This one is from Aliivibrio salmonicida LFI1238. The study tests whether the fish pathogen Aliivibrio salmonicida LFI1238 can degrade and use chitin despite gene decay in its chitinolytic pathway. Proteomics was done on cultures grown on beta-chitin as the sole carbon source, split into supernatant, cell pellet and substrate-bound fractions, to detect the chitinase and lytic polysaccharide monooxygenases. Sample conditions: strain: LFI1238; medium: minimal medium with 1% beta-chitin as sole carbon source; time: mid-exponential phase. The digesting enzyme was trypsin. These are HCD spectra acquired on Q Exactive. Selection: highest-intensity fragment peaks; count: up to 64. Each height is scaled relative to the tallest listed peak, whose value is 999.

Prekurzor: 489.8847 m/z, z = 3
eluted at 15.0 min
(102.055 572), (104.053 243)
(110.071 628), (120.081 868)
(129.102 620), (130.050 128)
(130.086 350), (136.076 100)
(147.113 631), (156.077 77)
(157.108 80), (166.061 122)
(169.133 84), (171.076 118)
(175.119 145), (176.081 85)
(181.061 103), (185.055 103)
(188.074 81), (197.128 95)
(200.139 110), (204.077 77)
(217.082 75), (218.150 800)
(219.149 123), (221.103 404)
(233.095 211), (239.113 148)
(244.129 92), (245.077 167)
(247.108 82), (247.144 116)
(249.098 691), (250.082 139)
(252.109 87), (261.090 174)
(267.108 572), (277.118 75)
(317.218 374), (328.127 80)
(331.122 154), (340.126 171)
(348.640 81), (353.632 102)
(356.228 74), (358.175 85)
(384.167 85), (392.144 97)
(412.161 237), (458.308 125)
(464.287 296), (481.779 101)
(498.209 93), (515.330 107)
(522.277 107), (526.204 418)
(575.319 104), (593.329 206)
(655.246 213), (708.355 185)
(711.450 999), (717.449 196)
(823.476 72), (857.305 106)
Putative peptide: EYHNESDEFVAK (prob. 0.70); EHYNESDEFVAK (prob. 0.25)
The peaks leave doubt about the order of one residue pair.
Precursor neutral mass: 1466.632 Da
Fragment assignments under the best match: y1 at 147.113, y2 at 218.150, y3 at 317.218, y4 at 464.287, y5 at 593.329, y6 at 708.355, y1-H2O at 129.102, y1-NH3 at 130.086, y2-H2O at 200.139, y5-H2O at 575.319, b3-H2O at 412.161, b4-H2O at 526.204, b5-H2O at 655.246, b5-H2O 2+ at 328.127, b7-H2O at 857.305, a1 at 102.055, internal-ES at 217.082, internal-FV-CO at 219.149, internal-DE at 245.077, internal-FV at 247.144, internal-HN at 252.109, internal-EF at 277.118, internal-NES at 331.122, internal-DEF at 392.144, immonium H at 110.071, immonium F at 120.081, immonium Y at 136.076